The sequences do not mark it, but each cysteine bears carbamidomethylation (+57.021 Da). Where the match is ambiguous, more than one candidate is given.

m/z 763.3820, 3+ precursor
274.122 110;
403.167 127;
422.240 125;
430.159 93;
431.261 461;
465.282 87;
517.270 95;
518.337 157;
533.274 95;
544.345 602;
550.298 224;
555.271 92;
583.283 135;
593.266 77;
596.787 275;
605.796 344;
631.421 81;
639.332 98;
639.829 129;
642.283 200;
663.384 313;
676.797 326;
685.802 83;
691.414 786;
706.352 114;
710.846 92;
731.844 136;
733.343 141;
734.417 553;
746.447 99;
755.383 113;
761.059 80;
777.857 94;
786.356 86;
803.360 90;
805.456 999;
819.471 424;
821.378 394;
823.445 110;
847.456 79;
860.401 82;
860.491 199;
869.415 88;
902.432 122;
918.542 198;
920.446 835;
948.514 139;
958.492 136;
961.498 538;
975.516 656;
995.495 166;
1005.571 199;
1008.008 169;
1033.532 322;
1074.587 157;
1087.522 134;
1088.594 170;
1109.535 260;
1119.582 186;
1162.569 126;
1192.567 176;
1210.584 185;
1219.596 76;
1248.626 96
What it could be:
1. ICESKPYFEESLAAIQAFGK 0.90
Elemental formula: C104H158N24O32S | Calculated mass: 2287.1195 Da | Share of listed intensity explained: 29% | Cleavages seen: 9 of 19 | Observed mass: 2287.124 Da
Fragment ions: 274.122 = b(2) | 403.167 = b(3) | 422.240 = y(4) | 533.274 = y(5)-NH3 | 550.298 = y(5) | 642.283 = b(10)^2+ | 663.384 = y(6) | 676.797 = b(11)-H2O^2+ | 685.802 = b(11)^2+ | 733.343 = b(12)-H2O^2+ | 734.417 = y(7) | 777.857 = b(13)^2+ | 805.456 = y(8) | 860.401 = b(7)-H2O | 918.542 = y(9) | 1005.571 = y(10) | 1008.008 = y(18)^2+

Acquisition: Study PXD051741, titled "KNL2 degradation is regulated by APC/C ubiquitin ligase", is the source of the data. Organism: Arabidopsis thaliana. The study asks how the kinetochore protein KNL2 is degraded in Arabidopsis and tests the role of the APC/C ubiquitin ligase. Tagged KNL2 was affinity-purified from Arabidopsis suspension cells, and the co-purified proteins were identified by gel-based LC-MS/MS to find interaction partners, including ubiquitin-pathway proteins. Recorded for this sample: extract: IgG bead affinity purification, in-gel tryptic digest. The proteins were cleaved with trypsin. Data were collected on maXis.